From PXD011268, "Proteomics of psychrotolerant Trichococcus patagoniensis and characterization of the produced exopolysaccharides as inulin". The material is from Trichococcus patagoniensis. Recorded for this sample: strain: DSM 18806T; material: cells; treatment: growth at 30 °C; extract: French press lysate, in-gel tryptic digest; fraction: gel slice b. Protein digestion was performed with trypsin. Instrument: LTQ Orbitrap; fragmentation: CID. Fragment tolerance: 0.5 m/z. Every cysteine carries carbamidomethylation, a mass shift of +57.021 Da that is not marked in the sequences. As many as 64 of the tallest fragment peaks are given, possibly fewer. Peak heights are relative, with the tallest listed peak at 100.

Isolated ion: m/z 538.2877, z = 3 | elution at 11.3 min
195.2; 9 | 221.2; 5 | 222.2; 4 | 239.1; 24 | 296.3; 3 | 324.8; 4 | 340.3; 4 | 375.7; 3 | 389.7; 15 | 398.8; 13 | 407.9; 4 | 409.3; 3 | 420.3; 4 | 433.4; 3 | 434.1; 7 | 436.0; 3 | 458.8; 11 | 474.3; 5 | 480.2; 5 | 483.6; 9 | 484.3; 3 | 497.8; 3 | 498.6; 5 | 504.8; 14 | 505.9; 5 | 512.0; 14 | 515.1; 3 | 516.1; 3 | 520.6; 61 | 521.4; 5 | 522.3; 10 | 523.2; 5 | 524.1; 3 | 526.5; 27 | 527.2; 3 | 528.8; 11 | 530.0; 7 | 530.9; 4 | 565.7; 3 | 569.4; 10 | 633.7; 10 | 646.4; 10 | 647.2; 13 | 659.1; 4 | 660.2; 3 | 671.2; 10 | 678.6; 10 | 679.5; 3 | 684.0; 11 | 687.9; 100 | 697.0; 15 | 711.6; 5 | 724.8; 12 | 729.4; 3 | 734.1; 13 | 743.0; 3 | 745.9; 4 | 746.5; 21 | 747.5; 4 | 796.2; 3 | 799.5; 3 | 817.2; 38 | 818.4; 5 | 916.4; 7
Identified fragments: {"484.3": "y(4)", "647.2": "y(5) +Y", "746.5": "y(6) +V", "817.2": "y(7) +A", "409.3": "y(7)^2+", "916.4": "y(8) +V", "458.8": "y(8)^2+", "687.9": "y(13)^2+", "504.8": "y(14)^3+ +H", "239.1": "b(2) +TH", "796.2": "b(8)", "398.8": "b(8)^2+", "483.6": "b(10)^2+ +AV", "633.7": "b(12)^2+ +YH", "734.1": "b(14)^2+ +TV", "389.7": "b(8)-H2O^2+", "724.8": "b(14)-H2O^2+", "747.5": "y(6) isotope", "818.4": "y(7) isotope"}
Candidate: THGSADKVAVYHTVK (confident, 99%)
Mods: none
Elemental formula: C71H113N21O22
Error: +2.7 ppm
Matched intensity: 49%
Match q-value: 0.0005
Protein: Phosphate acyltransferase (plsX, A0A2T5IAE9)
Order taken from the database: G3-K7, T13-V14